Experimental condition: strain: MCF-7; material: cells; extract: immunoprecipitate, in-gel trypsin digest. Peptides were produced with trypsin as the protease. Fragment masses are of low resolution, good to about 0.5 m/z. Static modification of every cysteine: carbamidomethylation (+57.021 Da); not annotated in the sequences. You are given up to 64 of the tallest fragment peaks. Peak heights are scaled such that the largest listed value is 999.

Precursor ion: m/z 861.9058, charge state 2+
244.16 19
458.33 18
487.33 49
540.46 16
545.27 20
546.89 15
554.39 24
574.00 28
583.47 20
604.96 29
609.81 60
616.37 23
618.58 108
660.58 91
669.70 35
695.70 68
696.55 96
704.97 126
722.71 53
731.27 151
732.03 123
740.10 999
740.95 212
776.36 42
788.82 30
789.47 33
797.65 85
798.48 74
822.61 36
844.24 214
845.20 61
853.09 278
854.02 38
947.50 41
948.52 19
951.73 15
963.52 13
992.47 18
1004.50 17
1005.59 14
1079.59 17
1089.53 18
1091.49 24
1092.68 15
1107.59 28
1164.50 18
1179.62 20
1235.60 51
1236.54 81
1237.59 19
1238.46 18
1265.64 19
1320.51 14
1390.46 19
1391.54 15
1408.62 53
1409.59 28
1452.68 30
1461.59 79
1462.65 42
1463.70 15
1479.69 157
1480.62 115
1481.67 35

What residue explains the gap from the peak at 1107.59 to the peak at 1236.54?
gap=128.95; residue=glutamate (E); residue mass=129.04

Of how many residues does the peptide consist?
17 residues.

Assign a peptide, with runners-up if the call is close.
#1 EDGRSSSGPPHETAAPK (confident)

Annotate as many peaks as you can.
y2 at 244.16; y5 at 487.33; b5 at 545.27; b11 2+ at 554.39; y6 at 616.37; b14 2+ at 704.97; y15 2+ at 740.10; b8 at 776.36; y16 2+ at 797.65; p-H2O 2+ at 853.09; y9 at 947.50; y9 isotope at 948.52; b11-H2O at 1089.53; y11 at 1091.49; y11 isotope at 1092.68; b11 at 1107.59; b12 at 1236.54; b12 isotope at 1237.59; b14 at 1408.62; b14 isotope at 1409.59; b15 at 1479.69; b15 isotope at 1480.62

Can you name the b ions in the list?
b5, b8, b11, b12, b14 and b15.

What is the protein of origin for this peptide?
Nuclear receptor corepressor 2 (NCOR2, Q9Y618), residues 1292 to 1308.

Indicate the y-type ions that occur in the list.
y2, y5, y6, y9, y11, y15 and y16.

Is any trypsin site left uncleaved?
Yes; the enzyme missed 1, after R4.